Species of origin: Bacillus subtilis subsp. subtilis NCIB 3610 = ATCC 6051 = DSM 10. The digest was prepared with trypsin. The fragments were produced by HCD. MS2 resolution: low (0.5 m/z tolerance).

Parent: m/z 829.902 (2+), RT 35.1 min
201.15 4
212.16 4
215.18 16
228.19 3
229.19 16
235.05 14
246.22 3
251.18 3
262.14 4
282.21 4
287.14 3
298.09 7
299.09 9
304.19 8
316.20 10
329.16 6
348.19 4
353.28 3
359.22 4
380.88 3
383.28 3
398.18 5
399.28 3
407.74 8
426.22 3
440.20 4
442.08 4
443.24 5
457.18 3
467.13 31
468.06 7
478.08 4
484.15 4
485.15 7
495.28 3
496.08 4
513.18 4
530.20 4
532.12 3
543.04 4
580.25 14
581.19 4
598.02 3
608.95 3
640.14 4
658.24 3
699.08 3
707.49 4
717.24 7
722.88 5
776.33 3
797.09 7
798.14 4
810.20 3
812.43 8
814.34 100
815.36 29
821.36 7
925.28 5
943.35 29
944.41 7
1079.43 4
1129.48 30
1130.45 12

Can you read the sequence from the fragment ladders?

Precursor at m/z 829.902 and 2+, hence neutral mass 1657.789 Da.

y series, C-terminal residue first, counted from water plus a proton (19.018):
y2 304.19: +285.17 = maybe E + R, or V + W; order not shown
y3 467.13: +162.94 = Y
y4 580.25: +113.12 = L/I
y5 717.24: +136.99 = H
y6 814.34: +97.10 = P
y7 943.35: +129.01 = E
y8 1129.48: +186.13 = W
From the end of the y ladder to the whole peptide (MH+): 529.32 = a stretch that the mass alone does not identify

b ladder, read from the N-terminal end, beginning with a proton (1.007):
b2 215.18: +214.17 = maybe D + V, or L/I + T; order not shown
b3 329.16: +113.98 = N
b4 443.24: +114.08 = N
b5 530.20: +86.96 = S
b 1079.43: +549.23 = a stretch that the mass alone does not identify

That gives [214.17]NNSWEPHLY[285.17]; these steps do not settle the rest. Leu and Ile weigh the same, so both are written L.

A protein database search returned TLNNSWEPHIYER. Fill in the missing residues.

Gap 214.17 -> TL (214.132)
Gap 285.17 -> ER (285.144)
The peptide's calculated mass is 1657.785 Da.

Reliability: almost certain, 99%
Marked peaks: b2 (215.18) | y2-NH3 (287.14) | y2 (304.19) | b3 (329.16) | b4-NH3 (426.22) | b4 (443.24) | y3 (467.13) | y3 13C (468.06) | b5-NH3 (513.18) | b5 (530.20) | y4 (580.25) | y4 13C (581.19) | y5 (717.24) | y6 (814.34) | y6 13C (815.36) | y7 (943.35) | y7 13C (944.41) | b9 (1079.43) | y8 (1129.48) | y8 13C (1130.45)